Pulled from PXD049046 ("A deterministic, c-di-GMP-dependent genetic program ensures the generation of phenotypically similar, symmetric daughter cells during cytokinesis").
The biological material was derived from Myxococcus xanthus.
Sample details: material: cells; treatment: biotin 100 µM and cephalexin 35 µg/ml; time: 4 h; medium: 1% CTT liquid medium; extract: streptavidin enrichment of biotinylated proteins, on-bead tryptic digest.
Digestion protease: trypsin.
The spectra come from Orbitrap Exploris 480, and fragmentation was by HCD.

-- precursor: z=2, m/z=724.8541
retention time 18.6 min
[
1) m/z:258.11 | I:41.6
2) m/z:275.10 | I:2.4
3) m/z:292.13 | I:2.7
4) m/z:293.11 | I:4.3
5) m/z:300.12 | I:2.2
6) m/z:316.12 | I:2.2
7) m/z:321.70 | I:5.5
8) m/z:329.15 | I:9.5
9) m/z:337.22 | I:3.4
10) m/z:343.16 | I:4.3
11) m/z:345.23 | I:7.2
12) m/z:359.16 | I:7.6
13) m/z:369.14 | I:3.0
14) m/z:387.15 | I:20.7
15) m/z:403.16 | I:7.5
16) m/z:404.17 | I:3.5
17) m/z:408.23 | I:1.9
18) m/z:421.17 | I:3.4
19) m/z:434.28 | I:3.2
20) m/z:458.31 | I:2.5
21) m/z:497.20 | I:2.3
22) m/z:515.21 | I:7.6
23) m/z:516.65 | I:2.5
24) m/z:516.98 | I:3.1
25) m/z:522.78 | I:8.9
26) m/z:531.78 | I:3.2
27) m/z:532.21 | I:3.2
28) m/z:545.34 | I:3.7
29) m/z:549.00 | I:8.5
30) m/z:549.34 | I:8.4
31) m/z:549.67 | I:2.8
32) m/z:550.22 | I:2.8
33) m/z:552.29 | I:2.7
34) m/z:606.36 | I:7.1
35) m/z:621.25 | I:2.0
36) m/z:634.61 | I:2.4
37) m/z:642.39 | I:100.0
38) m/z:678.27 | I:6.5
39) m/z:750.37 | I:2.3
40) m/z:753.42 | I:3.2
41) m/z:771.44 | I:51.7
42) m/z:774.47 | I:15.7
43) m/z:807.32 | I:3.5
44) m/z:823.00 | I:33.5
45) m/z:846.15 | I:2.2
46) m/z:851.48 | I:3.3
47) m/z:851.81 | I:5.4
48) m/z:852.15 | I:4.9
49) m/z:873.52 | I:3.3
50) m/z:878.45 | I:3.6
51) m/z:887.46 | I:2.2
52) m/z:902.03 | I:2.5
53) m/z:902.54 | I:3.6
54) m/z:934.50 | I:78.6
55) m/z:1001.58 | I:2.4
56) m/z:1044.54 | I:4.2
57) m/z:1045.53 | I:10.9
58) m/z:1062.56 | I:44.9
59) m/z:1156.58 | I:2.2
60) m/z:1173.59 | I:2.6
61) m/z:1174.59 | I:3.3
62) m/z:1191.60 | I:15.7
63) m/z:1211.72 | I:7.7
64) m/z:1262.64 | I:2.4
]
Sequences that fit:
1) DAAEQYEPSLVAR - near certain, 99%
PTMs: none | Formula: C62H97N17O23 | Calculated mass: 1447.6943 Da | Error: -0.5 ppm | Bonds covered: 9 of 12 | Protein: Arginine--tRNA ligase (argS, Q8KRC6) | Position in protein: 499-511 | Measured neutral mass: 1447.694 Da | Order not fixed by the main ion series: D1-A2, V11-R13
Labelled peaks: b3 = 258.11, internal-YE-H2O = 275.10, internal-QY = 292.13, internal-YE = 293.11, y6^2 = 321.70, internal-AEQ = 329.15, y3 = 345.23, a4 = 359.16, b4-H2O = 369.14, b4 = 387.15, internal-EQY-H2O = 403.16, internal-EQY = 421.17, y4 = 458.31, b5-H2O = 497.20, b5 = 515.21, y9-H2O^2 = 522.78, y9^2 = 531.78, y5 = 545.34, y6 = 642.39, b6 = 678.27, y7-H2O = 753.42, y7 = 771.44, b7 = 807.32, y8 = 934.50, y9-H2O = 1044.54, y9-NH3 = 1045.53, y9 = 1062.56, y10-H2O = 1173.59, y10-NH3 = 1174.59, y10 = 1191.60, y11 = 1262.64